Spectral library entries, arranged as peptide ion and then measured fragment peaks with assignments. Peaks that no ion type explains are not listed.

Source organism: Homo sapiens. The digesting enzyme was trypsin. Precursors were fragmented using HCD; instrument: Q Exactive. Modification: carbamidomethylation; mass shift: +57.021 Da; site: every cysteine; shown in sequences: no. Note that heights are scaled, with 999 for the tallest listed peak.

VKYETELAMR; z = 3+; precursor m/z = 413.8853
86.097,"570" imm(L/I)
102.055,"382" imm(E)
104.053,"88" imm(M)
136.076,"283" imm(Y)
157.133,"176" int. LA-CO
158.092,"107" y1-NH3
175.119,"480" y1
185.128,"270" int. LA
228.171,"85" b2
265.118,"98" int. YE-CO
289.134,"112" y2-NH3
293.114,"109" int. YE
306.159,"333" y2
360.169,"79" y3-NH3
376.149,"60" int. YET-H2O
377.196,"999" y3
394.160,"55" int. YET
423.222,"64" b7-H2O(2+)
490.281,"641" y4
601.308,"88" y5-H2O
619.326,"92" y5
750.361,"61" b6
Assignment confidence: 98%

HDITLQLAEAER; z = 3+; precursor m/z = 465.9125
101.071,"614" imm(Q)
110.072,"654" imm(H)
175.118,"442" y1
253.093,"344" b2
366.172,"203" b3
375.198,"373" y3
449.213,"559" b4-H2O
504.239,"635" y4
575.277,"999" y5
580.305,"456" b5
708.364,"326" b6
Assignment confidence: 99%